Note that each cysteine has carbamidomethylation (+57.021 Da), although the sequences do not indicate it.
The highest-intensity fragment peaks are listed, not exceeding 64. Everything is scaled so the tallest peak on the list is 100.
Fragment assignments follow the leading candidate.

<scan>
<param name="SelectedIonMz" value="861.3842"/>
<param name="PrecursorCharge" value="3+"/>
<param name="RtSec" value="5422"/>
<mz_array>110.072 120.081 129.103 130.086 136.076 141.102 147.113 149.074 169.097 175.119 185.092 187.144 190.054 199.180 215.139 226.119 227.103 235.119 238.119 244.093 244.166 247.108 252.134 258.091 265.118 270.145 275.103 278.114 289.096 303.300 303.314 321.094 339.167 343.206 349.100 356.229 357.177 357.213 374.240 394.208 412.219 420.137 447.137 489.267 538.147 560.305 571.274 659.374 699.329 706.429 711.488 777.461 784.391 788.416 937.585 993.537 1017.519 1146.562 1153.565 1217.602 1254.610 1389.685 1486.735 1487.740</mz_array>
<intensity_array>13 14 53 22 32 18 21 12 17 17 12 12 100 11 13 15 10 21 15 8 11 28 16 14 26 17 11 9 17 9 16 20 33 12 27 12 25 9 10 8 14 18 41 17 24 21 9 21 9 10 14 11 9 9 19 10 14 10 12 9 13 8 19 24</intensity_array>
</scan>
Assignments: y1 (147.113), y3 (374.240), y4 (489.267), y5 (560.305), y6 (659.374), y7 (788.416), y9 (1017.519), y10 (1146.562), y11 (1217.602), y13 (1389.685), y14 (1486.735), b1 (190.054), b2 (321.094), b4 (538.147), y1-H2O (129.103), y1-NH3 (130.086), y3-H2O (356.229), y3-NH3 (357.213), internal GAP (226.119), internal PAT-H2O (252.134), internal PAT (270.145), internal CGA (289.096), internal QEV-H2O (339.167), internal MCG (349.100), internal QEV (357.177), internal MCGA (420.137), internal PATAET (571.274), y14 M+1 (1487.740)
Peptide: (+42.01)-M(+15.99)MCGAPSATMPATAETQEVADQVK
Assignment confidence: very likely, 85%
Next best: (+42.01)-MM(+15.99)CGAPSATMPATAETQEVADQVK - long shot, 10%
Same sequence; the site is what is uncertain.
Chemical formula: C104H172N28O40S4
Precursor error: +5.4 ppm
Explained intensity: 53%
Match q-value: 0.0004
Species: Mus musculus
Neutral mass: 2581.131 Da
Residues the ladder does not order: C3-G4, A5-M10, A12-T13, T16-Q17, Q22-V23

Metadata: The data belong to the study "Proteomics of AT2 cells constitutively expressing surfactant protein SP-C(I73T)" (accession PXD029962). Sampled organism(s): Mus musculus. Conditions of this sample: strain: C57BL/6J; material: isolated lung alveolar type 2 cells; genotype: Sftpc I73T knock-in with Emc3 deletion in AT2 cells (I73T/CreERT;Emc3 flox/flox). Protein cleavage by trypsin. These are HCD spectra acquired on Q Exactive HF.